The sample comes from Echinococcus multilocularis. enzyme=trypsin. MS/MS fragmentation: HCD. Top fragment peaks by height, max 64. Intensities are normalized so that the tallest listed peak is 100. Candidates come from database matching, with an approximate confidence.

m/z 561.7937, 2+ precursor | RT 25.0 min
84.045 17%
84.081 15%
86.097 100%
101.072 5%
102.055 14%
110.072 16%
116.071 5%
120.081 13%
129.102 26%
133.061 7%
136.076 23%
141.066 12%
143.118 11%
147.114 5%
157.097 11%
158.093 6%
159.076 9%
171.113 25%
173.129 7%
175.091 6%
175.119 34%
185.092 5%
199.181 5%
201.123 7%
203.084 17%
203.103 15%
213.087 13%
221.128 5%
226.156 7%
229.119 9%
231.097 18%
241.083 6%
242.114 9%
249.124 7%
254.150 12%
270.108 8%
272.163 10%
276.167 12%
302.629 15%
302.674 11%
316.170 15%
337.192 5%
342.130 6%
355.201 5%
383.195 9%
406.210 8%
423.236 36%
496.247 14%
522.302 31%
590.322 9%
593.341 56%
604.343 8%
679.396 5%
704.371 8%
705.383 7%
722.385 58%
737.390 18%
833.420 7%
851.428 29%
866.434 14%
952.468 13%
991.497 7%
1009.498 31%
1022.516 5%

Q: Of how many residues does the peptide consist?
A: Peptide length = 10 residues.

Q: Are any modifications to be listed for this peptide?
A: No, none.

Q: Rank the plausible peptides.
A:
1. LGTEEAVFTR: almost certain

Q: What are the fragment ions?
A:
- 175.119: y1+
- 276.167: y2+
- 423.236: y3+
- 522.302: y4+
- 593.341: y5+
- 722.385: y6+
- 851.428: y7+
- 952.468: y8+
- 1009.498: y9+
- 171.113: b2+
- 272.163: b3+
- 158.093: y1-NH3+
- 406.210: y3-NH3+
- 704.371: y6-H2O+
- 833.420: y7-H2O+
- 991.497: y9-H2O+
- 496.247: y9-H2O++
- 254.150: b3-H2O+
- 383.195: b4-H2O+
- 143.118: a2+
- 141.066: int GT-H2O
- 159.076: int GT
- 203.103: int TE-CO
- 213.087: int TE-H2O
- 221.128: int FT-CO
- 231.097: int TE
- 249.124: int FT
- 84.045: E-H2O immonium
- 86.097: L/I immonium
- 102.055: E immonium
- 120.081: F immonium

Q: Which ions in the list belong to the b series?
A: b2 and b3.

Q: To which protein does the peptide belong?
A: Annexin (EmuJ_000330300, A0A068XXM5), residues 344 to 353.

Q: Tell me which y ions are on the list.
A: y1, y2, y3, y4, y5, y6, y7, y8 and y9.